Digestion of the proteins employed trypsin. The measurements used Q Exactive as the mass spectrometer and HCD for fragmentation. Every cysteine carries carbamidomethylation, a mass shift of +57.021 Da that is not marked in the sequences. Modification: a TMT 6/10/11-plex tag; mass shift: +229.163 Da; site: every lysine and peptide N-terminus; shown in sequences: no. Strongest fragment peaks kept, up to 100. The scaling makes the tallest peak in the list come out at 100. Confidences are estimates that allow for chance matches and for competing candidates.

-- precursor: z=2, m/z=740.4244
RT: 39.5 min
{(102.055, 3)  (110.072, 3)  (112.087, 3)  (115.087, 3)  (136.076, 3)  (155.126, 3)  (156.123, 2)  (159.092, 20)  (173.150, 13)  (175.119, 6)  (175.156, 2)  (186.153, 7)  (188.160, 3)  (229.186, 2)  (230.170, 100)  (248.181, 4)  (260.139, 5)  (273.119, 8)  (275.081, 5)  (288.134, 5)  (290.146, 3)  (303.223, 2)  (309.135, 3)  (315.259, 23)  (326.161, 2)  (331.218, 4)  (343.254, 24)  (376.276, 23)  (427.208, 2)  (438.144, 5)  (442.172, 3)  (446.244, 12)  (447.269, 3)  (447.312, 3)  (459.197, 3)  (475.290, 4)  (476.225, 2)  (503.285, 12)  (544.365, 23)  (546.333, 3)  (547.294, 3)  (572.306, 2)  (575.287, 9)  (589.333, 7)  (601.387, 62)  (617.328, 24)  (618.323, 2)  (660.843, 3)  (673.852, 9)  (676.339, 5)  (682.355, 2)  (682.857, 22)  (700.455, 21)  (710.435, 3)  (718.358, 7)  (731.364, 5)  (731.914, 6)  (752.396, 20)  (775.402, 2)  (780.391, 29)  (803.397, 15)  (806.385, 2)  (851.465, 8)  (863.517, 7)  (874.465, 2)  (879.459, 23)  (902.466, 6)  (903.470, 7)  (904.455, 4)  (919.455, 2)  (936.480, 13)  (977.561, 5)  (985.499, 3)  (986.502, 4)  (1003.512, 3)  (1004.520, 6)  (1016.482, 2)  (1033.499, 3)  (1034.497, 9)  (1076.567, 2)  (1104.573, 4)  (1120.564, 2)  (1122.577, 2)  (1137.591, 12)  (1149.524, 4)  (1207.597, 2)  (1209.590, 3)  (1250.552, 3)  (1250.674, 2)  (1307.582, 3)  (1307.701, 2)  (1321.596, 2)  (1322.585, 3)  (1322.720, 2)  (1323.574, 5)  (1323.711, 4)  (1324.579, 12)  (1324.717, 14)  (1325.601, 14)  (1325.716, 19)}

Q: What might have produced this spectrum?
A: ICNYVGPAK
Certainty: secure
Other possibilities: none

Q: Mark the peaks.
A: 136.076 Y immonium; 230.170 intact tag; 315.259 a1+; 343.254 b1+; 376.276 y1+; 438.144 internal CNY; 447.312 y2+; 475.290 a2+; 503.285 b2+; 544.365 y3+; 589.333 a3+; 601.387 y4+; 617.328 b3+; 700.455 y5+; 731.914 prec-NH3++; 752.396 a4+; 780.391 b4+; 851.465 a5+; 863.517 y6+; 879.459 b5+; 919.455 b6-NH3+; 936.480 b6+; 977.561 y7+; 1104.573 b8+; 1120.564 y8-NH3+; 1137.591 y8+
Probably mixed in: TDEVEVTWRD (2+, m/z 739.87): 290.146 y2+; 446.244 b2+; 476.225 y3+; 575.287 b3+; 676.339 y5+; 803.397 b5+; 902.466 b6+; 904.455 y7+; 1003.512 b7+; 1033.499 y8+